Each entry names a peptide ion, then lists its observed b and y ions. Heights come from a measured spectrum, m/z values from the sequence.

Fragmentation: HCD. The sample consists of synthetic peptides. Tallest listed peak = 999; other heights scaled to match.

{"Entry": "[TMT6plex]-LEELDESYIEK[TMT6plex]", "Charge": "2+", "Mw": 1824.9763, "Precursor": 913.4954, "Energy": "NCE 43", "peaks": [[343.25,939,"b1"],[376.28,999,"y1"],[472.30,979,"b2"],[505.32,669,"y2"],[601.34,979,"b3"],[618.40,310,"y3"],[714.42,260,"b4"],[781.47,150,"y4"],[829.45,929,"b5"],[868.50,180,"y5"],[958.49,370,"b6"],[997.54,160,"y6"],[1045.53,350,"b7"],[1112.57,70,"y7"],[1208.59,130,"b8"],[1225.65,50,"y8"],[1321.67,50,"b9"],[1354.69,30,"y9"],[1450.72,40,"b10"],[1483.74,30,"y10"]]}

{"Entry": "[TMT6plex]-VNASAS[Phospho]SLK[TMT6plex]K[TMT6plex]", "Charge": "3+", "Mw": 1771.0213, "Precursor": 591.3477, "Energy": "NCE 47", "peaks": [[329.24,739,"b1"],[367.27,130,"y2^2"],[376.28,999,"y1"],[423.81,60,"y3^2"],[443.28,679,"b2"],[467.33,200,"y4^2"],[514.32,390,"b3"],[601.35,330,"b4"],[672.39,170,"b5"],[733.53,110,"y2"]]}

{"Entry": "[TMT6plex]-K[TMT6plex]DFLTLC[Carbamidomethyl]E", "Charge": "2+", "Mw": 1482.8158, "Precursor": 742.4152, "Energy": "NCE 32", "peaks": [[148.06,20,"y1"],[308.09,549,"y2"],[421.18,50,"y3"],[481.81,430,"b4^2"],[522.22,20,"y4"],[532.33,999,"b5^2"],[587.43,50,"b1"],[588.87,579,"b6^2"],[668.89,330,"b7^2"],[702.46,150,"b2"],[782.38,10,"y6"],[849.52,80,"b3"],[962.61,120,"b4"],[1063.66,130,"b5"],[1176.74,80,"b6"]]}

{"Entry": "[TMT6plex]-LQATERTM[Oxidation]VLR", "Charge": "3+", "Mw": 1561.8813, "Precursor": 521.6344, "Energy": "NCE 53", "peaks": [[175.12,999,"y1"],[288.20,110,"y2"],[343.25,619,"b1"],[387.27,120,"y3"],[464.77,100,"b6^2"],[471.31,679,"b2"],[515.30,50,"b7^2"],[542.35,210,"b3"],[643.40,110,"b4"],[772.44,100,"b5"],[1029.59,20,"b7"]]}

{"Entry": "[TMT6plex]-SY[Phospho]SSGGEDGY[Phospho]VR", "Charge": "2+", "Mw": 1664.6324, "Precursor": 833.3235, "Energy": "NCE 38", "peaks": [[175.12,529,"y1"],[274.19,90,"y2"],[317.20,210,"b1"],[560.23,80,"b2"],[574.24,999,"y4"],[647.26,90,"b3"],[689.27,160,"y5"],[734.30,70,"b4"],[791.32,80,"b5"],[818.31,70,"y6"],[848.34,80,"b6"],[875.33,70,"y7"],[932.35,140,"y8"],[977.38,150,"b7"],[1019.38,80,"y9"],[1092.41,430,"b8"],[1106.42,60,"y10"],[1149.43,110,"b9"],[1392.46,90,"b10"],[1491.53,80,"b11"]]}

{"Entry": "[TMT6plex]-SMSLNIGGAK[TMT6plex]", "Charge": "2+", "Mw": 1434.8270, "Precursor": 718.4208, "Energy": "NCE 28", "peaks": [[317.20,330,"b1"],[376.28,380,"y1"],[447.31,150,"y2"],[448.24,310,"b2"],[504.33,230,"y3"],[535.27,300,"b3"],[561.36,999,"y4"],[648.36,390,"b4"],[674.44,330,"y5"],[762.40,519,"b5"],[788.48,450,"y6"],[875.49,480,"b6"],[901.57,150,"y7"],[932.51,100,"b7"],[988.60,230,"y8"],[1060.57,130,"b9"],[1119.64,160,"y9"]]}

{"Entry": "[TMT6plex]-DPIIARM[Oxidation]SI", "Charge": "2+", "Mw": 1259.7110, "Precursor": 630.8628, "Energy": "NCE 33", "peaks": [[132.10,10,"y1"],[219.13,40,"y2"],[345.20,999,"b1"],[366.17,20,"y3"],[442.25,20,"b2"],[448.28,160,"b6^2"],[521.80,30,"b7^2"],[555.33,70,"b3"],[565.32,30,"b8^2"],[593.31,10,"y5"],[668.42,70,"b4"],[739.46,40,"b5"],[916.53,120,"y8"],[1042.59,20,"b7"]]}

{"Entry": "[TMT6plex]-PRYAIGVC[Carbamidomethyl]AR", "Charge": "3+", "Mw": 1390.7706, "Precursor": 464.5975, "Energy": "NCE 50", "peaks": [[175.12,999,"y1"],[242.17,180,"b2^2"],[246.16,90,"y2"],[323.70,50,"b3^2"],[359.22,60,"b4^2"],[406.19,120,"y3"],[415.76,40,"b5^2"],[444.27,140,"b6^2"],[483.32,20,"b2"],[505.26,60,"y4"],[562.28,280,"y5"],[646.39,40,"b3"],[675.36,110,"y6"],[717.42,60,"b4"],[746.40,90,"y7"],[887.53,80,"b6"],[909.46,50,"y8"]]}

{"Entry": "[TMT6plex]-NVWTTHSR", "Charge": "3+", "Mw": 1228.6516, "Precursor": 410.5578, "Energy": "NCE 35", "peaks": [[175.12,500,"y1"],[200.11,210,"y3^2"],[250.63,110,"y4^2"],[262.15,290,"y2"],[301.16,30,"y5^2"],[344.21,629,"b1"],[399.21,420,"y3"],[443.28,999,"b2"],[500.26,480,"y4"],[528.28,30,"b7^2"],[601.31,460,"y5"],[629.36,160,"b3"],[730.41,40,"b4"],[787.38,30,"y6"],[831.46,20,"b5"]]}

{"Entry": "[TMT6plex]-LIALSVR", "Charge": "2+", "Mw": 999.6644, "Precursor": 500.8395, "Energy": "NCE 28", "peaks": [[175.12,999,"y1"],[274.19,40,"y2"],[343.25,370,"b1"],[361.22,60,"y3"],[456.34,200,"b2"],[474.30,50,"y4"],[527.38,300,"b3"],[545.34,170,"y5"],[640.46,280,"b4"],[658.42,290,"y6"],[727.49,440,"b5"],[826.56,260,"b6"]]}

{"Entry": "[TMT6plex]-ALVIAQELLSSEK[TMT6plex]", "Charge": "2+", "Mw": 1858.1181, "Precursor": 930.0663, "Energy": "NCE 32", "peaks": [[301.21,350,"b1"],[376.28,360,"y1"],[414.29,599,"b2"],[505.32,150,"y2"],[513.36,999,"b3"],[592.35,250,"y3"],[626.44,689,"b4"],[679.38,500,"y4"],[697.48,390,"b5"],[792.47,300,"y5"],[825.54,200,"b6"],[905.55,280,"y6"],[954.58,280,"b7"],[1034.59,210,"y7"],[1067.67,230,"b8"],[1162.65,220,"y8"],[1180.75,170,"b9"],[1233.69,440,"y9"],[1267.78,70,"b10"],[1346.77,330,"y10"],[1445.84,140,"y11"],[1483.86,40,"b12"],[1558.93,90,"y12"]]}

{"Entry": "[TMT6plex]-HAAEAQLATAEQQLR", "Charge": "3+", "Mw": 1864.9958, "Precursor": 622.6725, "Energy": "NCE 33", "peaks": [[175.12,70,"y1"],[219.64,30,"b2^2"],[255.16,80,"b3^2"],[288.20,40,"y2"],[319.68,340,"b4^2"],[355.20,400,"b5^2"],[367.23,60,"b1"],[372.70,10,"y6^2"],[416.26,50,"y3"],[419.22,999,"b6^2"],[423.23,20,"y7^2"],[438.27,80,"b2"],[475.77,280,"b7^2"],[509.30,120,"b3"],[511.29,40,"b8^2"],[544.32,150,"y4"],[561.81,20,"b9^2"],[638.35,210,"b4"],[673.36,220,"y5"],[709.38,290,"b5"],[744.40,250,"y6"],[837.44,320,"b6"],[845.45,480,"y7"],[846.45,180,"b14^2"],[916.48,450,"y8"],[950.53,40,"b7"],[1021.56,30,"b8"],[1029.57,150,"y9"],[1157.63,20,"y10"]]}

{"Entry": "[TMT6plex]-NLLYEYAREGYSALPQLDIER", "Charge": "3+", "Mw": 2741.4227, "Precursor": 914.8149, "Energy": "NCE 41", "peaks": [[175.12,999,"y1"],[304.16,110,"y2"],[344.21,699,"b1"],[417.25,999,"y3"],[435.74,30,"y7^2"],[457.30,549,"b2"],[532.27,140,"y4"],[570.38,519,"b3"],[626.85,50,"b8^2"],[645.36,80,"y5"],[691.37,20,"b9^2"],[719.88,30,"b10^2"],[733.44,240,"b4"],[773.42,70,"y6"],[801.41,50,"b11^2"],[823.93,20,"y14^2"],[844.93,210,"b12^2"],[859.45,40,"y15^2"],[862.49,400,"b5"],[870.47,430,"y7"],[880.45,300,"b13^2"],[936.99,140,"b14^2"],[940.98,70,"y16^2"],[983.55,90,"y8"],[1025.55,100,"b6"],[1049.54,30,"b16^2"],[1054.59,80,"y9"],[1087.03,40,"y18^2"],[1096.59,70,"b7"],[1141.62,90,"y10"],[1163.60,50,"b18^2"],[1284.66,20,"b20^2"],[1361.71,80,"y12"],[1490.75,40,"y13"],[1688.85,20,"b12"]]}